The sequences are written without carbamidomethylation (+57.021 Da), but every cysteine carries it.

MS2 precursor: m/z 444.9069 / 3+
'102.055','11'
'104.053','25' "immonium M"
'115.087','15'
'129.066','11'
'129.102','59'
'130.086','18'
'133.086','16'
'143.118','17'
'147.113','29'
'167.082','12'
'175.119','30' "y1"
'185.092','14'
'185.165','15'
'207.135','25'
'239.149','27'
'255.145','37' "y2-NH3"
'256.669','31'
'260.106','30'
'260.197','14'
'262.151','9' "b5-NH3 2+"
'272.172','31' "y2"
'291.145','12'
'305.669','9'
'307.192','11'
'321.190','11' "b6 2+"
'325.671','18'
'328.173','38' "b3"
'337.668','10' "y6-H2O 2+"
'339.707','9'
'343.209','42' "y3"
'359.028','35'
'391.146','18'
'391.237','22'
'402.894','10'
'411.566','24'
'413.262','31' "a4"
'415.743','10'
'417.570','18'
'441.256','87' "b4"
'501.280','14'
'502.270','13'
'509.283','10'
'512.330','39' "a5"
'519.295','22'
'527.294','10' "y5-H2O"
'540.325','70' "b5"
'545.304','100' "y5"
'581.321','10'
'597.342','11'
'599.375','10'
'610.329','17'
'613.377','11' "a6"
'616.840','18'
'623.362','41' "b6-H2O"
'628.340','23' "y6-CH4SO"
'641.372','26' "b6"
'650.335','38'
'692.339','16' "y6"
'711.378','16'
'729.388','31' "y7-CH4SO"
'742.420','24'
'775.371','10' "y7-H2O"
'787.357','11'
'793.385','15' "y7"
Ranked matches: {"GRNLVTM[Oxidation]TTAPR": 0.99}
Mods: oxidation on M7
Theoretical neutral mass: 1331.6980 Da
Error: +0.7 ppm
Bond coverage: 8 of 11
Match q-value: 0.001
Organism: Homo sapiens
Observed mass: 1331.699 Da

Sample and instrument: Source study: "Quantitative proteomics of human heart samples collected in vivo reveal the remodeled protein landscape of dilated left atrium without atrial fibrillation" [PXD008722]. This one is from Homo sapiens. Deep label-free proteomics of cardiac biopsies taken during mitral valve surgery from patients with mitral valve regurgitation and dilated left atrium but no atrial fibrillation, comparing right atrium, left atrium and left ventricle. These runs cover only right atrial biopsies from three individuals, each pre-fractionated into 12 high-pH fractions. Sample details: material: right atrium biopsy; clinical group: mitral valve regurgitation; fraction: 8. The proteins had been digested by trypsin. For these measurements the instrument was Q Exactive and fragmentation was done by HCD.